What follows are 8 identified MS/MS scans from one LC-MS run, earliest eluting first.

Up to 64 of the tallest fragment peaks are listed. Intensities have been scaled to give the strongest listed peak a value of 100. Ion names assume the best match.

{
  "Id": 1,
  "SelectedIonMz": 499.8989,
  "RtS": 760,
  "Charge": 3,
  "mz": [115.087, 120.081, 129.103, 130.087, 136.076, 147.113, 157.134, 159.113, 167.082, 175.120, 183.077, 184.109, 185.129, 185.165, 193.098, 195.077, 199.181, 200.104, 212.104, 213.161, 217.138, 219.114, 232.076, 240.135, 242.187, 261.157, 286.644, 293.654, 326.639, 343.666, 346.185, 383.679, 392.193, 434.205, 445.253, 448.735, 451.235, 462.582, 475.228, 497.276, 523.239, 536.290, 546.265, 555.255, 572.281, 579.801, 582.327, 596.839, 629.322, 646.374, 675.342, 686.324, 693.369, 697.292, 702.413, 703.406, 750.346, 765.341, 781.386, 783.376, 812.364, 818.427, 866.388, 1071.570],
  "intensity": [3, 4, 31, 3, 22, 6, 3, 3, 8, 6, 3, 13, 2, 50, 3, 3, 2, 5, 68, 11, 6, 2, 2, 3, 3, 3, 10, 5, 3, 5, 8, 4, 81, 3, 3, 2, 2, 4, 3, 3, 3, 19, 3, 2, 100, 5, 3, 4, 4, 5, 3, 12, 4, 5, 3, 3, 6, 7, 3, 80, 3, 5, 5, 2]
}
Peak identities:
147.113: y1
261.157: y2
523.239: y4
765.341: y7
866.388: y8
129.103: y1-H2O
130.087: y1-NH3
240.135: b2-H2O
451.235: b4-H2O
136.076: imm. Y
Possible identities:
1. EKNPYTGGQMMNK, probability 0.99
Modifications: none

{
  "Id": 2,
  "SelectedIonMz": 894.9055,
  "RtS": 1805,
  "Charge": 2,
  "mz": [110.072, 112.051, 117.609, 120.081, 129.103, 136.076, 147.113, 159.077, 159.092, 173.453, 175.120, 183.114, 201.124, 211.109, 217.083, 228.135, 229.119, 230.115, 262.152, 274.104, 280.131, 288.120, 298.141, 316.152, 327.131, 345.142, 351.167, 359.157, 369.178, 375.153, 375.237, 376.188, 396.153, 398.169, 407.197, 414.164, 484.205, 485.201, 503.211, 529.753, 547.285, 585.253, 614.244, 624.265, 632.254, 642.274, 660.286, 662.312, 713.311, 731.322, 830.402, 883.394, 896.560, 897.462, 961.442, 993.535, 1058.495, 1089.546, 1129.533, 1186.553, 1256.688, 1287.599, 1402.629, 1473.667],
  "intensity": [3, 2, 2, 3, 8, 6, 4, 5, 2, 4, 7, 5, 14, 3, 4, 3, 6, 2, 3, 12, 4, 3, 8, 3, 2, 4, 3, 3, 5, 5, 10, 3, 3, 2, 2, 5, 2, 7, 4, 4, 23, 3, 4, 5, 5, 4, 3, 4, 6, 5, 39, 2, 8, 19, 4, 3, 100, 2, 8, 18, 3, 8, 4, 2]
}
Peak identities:
175.120: y1
262.152: y2
375.237: y3
547.285: y5
662.312: y6
830.402: y8
961.442: y9
1058.495: y10
529.753: y10^2
1129.533: y11
1186.553: y12
1287.599: y13
1402.629: y14
1473.667: y15
229.119: b2
316.152: b3
660.286: b7
731.322: b8
211.109: b2-H2O
298.141: b3-H2O
369.178: b4-H2O
484.205: b5-H2O
585.253: b6-H2O
642.274: b7-H2O
713.311: b8-H2O
201.124: a2
159.077: internal SA
217.083: internal DT
230.115: internal TGA
274.104: internal SAD
288.120: internal ADT
345.142: internal ADTG
375.153: internal SADT
Possible identities:
1. EVSADTGAPMPADGDLSR, probability 0.99
Modifications: none

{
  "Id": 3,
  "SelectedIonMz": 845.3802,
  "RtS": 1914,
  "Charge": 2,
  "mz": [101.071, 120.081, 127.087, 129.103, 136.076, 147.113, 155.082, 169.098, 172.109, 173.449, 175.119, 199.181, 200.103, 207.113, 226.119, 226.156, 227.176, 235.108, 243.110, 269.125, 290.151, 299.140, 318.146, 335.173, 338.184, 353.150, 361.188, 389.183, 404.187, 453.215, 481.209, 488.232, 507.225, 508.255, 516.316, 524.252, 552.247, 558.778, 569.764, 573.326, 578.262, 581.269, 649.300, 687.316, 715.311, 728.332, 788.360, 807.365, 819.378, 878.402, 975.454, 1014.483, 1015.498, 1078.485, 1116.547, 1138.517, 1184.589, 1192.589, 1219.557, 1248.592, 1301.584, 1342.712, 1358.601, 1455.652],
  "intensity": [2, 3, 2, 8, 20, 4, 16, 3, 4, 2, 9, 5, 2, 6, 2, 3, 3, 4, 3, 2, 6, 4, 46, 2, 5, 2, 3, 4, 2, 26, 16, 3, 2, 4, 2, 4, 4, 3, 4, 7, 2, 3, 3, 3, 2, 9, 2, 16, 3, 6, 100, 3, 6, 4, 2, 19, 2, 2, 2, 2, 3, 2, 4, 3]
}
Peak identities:
175.119: y1
338.184: y2
581.269: y4
807.365: y6
878.402: y7
975.454: y8
488.232: y8^2
1138.517: y9
569.764: y9^2
1301.584: y10
1358.601: y11
1455.652: y12
728.332: y12^2
235.108: b2
389.183: b4
552.247: b5
715.311: b6
207.113: a2
361.188: a4
524.252: a5
687.316: a6
127.087: internal PG-CO
155.082: internal PG
169.098: internal AP
226.119: internal APG
318.146: internal PGY
481.209: internal PGYY
578.262: internal PGYYP
649.300: internal PGYYPA
136.076: imm. Y
Possible identities:
1. YAPGYYPAPENEYR, probability 0.99
Modifications: none

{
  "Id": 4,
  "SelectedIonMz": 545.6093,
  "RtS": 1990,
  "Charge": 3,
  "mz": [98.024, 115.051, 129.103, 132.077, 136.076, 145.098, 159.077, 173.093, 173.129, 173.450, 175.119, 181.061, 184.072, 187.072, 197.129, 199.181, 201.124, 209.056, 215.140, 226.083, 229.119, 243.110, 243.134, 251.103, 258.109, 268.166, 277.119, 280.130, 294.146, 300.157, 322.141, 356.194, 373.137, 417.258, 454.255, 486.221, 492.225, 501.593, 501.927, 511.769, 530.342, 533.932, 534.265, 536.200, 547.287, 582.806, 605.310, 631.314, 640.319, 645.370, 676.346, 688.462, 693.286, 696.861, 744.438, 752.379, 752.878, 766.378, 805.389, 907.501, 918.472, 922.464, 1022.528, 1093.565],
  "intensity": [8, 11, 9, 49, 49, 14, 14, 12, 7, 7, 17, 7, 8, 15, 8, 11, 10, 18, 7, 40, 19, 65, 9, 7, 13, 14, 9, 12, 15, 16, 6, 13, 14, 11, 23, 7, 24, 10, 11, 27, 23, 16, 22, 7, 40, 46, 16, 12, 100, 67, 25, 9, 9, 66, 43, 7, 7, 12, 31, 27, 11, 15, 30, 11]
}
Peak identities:
175.119: y1
417.258: y3
530.342: y4
645.370: y5
744.438: y6
907.501: y7
454.255: y7^2
1022.528: y8
511.769: y8^2
1093.565: y9
547.287: y9^2
582.806: y10^2
640.319: y11^2
696.861: y12^2
243.110: b2
356.194: b3
631.314: y11-H2O^2
752.379: y13-NH3^2
226.083: b2-NH3
159.077: internal DA-CO
187.072: internal DA
201.124: internal ID-CO
229.119: internal ID
258.109: internal DAA
300.157: internal IDA
373.137: internal DAAD
136.076: imm. Y
752.878: y13-NH3^2 iso1
Possible identities:
1. NQIDAADYVDLNKR, probability 0.99
Modifications: none
Apparently also in the isolation window: ATIEALGEMR (2+), giving b2 173.093, y4 492.225, y5 605.310, y6 676.346, y7 805.389, y8 918.472

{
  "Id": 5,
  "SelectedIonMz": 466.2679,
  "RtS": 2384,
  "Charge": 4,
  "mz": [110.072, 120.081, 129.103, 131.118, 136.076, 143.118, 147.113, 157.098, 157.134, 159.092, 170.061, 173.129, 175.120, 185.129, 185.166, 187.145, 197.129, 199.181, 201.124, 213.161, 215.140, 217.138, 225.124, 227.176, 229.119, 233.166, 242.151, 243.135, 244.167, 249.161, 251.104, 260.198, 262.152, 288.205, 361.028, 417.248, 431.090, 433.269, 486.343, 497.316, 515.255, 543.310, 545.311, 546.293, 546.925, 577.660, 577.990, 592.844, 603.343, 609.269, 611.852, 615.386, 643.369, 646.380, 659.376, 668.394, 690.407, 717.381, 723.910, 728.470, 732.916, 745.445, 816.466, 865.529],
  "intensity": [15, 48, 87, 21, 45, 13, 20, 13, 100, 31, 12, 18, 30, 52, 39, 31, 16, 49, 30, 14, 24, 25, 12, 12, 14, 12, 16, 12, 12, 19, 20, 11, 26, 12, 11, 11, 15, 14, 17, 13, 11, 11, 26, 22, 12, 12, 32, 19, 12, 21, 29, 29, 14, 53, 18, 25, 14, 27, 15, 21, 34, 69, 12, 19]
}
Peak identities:
175.120: y1
486.343: y4
615.386: y5
728.470: y6
865.529: y7
433.269: y7^2
497.316: y8^2
611.852: y10^2
668.394: y11^2
732.916: y12^2
242.151: b2
603.343: y10-NH3^2
723.910: y12-H2O^2
225.124: b2-NH3
110.072: imm. H
Possible identities:
1. LQGVEINDKHIEVIVR, probability 0.99
Modifications: none

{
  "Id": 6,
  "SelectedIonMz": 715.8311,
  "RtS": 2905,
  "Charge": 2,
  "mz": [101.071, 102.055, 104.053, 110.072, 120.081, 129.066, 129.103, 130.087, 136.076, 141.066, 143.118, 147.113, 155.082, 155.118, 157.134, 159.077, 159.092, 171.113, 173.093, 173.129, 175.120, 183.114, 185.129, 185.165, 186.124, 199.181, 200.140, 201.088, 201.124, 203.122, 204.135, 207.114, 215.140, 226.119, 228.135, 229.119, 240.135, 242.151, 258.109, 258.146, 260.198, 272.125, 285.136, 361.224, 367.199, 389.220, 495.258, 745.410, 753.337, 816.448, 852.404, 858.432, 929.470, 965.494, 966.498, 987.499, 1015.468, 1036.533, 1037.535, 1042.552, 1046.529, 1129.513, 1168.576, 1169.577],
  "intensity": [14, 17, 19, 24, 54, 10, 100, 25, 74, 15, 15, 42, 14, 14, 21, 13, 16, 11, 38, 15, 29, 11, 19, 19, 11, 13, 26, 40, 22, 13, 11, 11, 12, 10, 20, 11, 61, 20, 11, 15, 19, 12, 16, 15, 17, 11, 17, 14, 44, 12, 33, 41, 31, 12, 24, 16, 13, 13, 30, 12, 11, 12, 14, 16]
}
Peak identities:
175.120: y1
753.337: y6
852.404: y7
1015.468: y8
1129.513: y9
171.113: b2
143.118: a2
104.053: imm. M
120.081: imm. F
136.076: imm. Y
Possible identities:
1. LGMNYVSC[Carbamidomethyl]SPFR, probability 0.99
Modifications: carbamidomethylation on C8
Apparently also in the isolation window: IAGFIAPQLSEER (2+), giving b2 185.129, b3 242.151, b4 389.220, y7 858.432, y8 929.470, y9 1042.552

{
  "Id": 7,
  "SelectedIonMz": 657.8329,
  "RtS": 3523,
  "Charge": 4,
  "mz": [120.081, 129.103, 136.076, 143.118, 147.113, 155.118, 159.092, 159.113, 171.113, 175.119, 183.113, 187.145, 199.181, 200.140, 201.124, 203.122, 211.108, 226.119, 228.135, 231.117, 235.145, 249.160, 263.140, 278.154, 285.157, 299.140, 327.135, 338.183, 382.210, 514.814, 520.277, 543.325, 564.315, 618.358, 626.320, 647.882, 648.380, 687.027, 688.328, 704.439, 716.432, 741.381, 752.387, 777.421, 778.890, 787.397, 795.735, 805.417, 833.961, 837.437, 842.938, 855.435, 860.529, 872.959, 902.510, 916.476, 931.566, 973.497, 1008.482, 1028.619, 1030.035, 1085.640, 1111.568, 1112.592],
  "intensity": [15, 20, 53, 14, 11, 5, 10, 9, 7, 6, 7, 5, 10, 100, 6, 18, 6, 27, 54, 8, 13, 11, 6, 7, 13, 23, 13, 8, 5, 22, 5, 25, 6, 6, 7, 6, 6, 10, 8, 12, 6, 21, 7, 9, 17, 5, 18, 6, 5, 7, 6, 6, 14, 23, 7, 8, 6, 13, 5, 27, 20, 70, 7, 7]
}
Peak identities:
147.113: y1
716.432: y6
902.510: y7
778.890: y13^2
842.938: y14^2
916.476: y15^2
973.497: y16^2
1030.035: y17^2
687.027: y17^3
1111.568: y18^2
741.381: y18^3
795.735: y19^3
129.103: y1-H2O
226.119: b3-H2O
120.081: imm. F
136.076: imm. Y
159.092: imm. W
Possible identities:
1. GSVYYLNFKPEQNDAWQELAKK, probability 0.90
Modifications: none

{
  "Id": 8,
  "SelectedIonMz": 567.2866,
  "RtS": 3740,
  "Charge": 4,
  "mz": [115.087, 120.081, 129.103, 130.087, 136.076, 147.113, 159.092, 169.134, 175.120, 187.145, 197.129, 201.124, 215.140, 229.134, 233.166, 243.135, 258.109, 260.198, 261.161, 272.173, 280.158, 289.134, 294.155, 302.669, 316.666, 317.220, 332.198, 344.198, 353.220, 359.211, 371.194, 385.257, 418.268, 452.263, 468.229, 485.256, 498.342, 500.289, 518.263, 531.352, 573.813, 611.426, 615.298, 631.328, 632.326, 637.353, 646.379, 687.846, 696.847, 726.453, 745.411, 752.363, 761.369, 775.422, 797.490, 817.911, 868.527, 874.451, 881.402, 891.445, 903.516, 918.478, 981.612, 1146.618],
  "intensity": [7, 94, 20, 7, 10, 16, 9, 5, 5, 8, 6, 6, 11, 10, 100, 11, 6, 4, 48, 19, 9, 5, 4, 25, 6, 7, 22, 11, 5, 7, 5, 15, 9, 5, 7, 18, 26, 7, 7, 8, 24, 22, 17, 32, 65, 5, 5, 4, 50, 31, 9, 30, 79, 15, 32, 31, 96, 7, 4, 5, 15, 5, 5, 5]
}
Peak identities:
147.113: y1
260.198: y2
317.220: y3
418.268: y4
531.352: y5
646.379: y6
775.422: y7
903.516: y8
452.263: y8^2
1146.618: y10
573.813: y10^2
631.328: y11^2
696.847: y12^2
761.369: y13^2
817.911: y14^2
891.445: y15^2
289.134: b2
485.256: b4
243.135: b4^2
632.326: b5
316.666: b5^2
745.411: b6
874.451: b7
129.103: y1-H2O
130.087: y1-NH3
201.124: y4-NH3^2
687.846: y12-H2O^2
752.363: y13-H2O^2
468.229: b4-NH3
615.298: b5-NH3
169.134: internal PV-CO
187.145: internal IT-CO
197.129: internal PV
215.140: internal IT
233.166: internal FI-CO
261.161: internal FI
344.198: internal PVF
120.081: imm. F
159.092: imm. W
Possible identities:
1. C[Carbamidomethyl]KPVFIEMDGWKEDITGIK, probability 0.99
Modifications: carbamidomethylation on C1

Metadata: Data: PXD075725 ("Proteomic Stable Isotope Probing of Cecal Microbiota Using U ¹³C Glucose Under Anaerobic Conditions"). The digest was prepared with trypsin. Mass spectrometer: Orbitrap Fusion Lumos. Fragmentation method: HCD.